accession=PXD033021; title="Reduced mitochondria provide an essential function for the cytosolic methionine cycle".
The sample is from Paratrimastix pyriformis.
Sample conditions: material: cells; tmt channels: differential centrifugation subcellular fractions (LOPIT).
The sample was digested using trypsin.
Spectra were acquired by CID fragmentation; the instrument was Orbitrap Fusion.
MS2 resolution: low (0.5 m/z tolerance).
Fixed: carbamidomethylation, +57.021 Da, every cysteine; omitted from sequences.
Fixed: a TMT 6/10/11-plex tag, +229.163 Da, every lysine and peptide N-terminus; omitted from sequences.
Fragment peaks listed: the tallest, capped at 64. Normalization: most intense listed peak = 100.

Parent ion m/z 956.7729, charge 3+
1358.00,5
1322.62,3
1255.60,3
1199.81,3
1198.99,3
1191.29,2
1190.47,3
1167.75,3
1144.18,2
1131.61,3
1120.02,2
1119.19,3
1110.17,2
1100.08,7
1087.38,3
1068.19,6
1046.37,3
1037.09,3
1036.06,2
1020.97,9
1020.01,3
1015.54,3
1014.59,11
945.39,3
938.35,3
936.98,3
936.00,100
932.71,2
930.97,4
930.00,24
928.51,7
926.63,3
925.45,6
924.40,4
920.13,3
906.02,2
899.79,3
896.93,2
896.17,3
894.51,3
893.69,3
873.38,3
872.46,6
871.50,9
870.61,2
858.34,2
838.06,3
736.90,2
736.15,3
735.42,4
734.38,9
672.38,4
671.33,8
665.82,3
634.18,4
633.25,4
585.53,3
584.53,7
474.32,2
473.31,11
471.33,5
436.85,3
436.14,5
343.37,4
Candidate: IQISPMDCM[+15.9949]GCEACVHTCPK
Match probability: 65%
Lower-ranked matches: IQISPM[+15.9949]DCMGCEACVHTCPK 35%
From protein: Pyruvate:ferredoxin oxidoreductase (PAPYR_12211, A0ABQ8U3W5) | Neutral mass: 2867.297 Da
Labelled peaks, taking the likeliest candidate:
- 343.37: b1
- 471.33: b2
- 473.31: y2
- 474.32: y2+i
- 584.53: b3
- 585.53: b3+i
- 671.33: b4
- 672.38: b4+i
- 734.38: y4
- 735.42: y4+i
- 871.50: y5
- 872.46: y5+i
- 1014.59: b7
- 1015.54: b7+i